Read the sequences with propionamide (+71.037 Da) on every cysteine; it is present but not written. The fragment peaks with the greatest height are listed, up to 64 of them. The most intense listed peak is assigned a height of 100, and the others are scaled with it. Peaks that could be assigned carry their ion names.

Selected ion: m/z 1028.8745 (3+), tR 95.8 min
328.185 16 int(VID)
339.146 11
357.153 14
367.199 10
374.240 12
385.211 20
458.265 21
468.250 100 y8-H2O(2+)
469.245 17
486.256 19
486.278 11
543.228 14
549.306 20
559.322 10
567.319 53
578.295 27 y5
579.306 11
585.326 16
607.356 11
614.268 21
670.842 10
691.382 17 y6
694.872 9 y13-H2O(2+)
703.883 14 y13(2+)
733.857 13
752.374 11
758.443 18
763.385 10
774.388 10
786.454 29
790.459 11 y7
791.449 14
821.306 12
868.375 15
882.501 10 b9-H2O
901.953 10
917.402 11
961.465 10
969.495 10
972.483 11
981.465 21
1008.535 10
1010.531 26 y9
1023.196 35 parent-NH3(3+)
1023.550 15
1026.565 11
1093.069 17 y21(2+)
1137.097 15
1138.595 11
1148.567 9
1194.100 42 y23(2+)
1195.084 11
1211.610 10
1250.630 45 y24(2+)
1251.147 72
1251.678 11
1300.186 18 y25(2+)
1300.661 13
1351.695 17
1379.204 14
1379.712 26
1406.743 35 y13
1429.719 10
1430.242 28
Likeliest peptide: TLTGIVIDSGDGVTHVIPVAEGYVIGSCIK, 0.90
Modifications: only the fixed ones; Chemical formula: C137H226N34O44S; Precursor error: -6.4 ppm; Matched intensity: 35%; Bond coverage: 9 of 29; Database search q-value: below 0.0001

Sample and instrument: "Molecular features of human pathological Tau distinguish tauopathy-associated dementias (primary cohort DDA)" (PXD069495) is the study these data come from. The sample comes from Homo sapiens. The sample: material: cerebral cortex; clinical group: chronic traumatic encephalopathy; extract: sarkosyl-insoluble fraction. Peptides were generated by digestion with trypsin. The mass spectrometer used for acquisition was timsTOF Pro.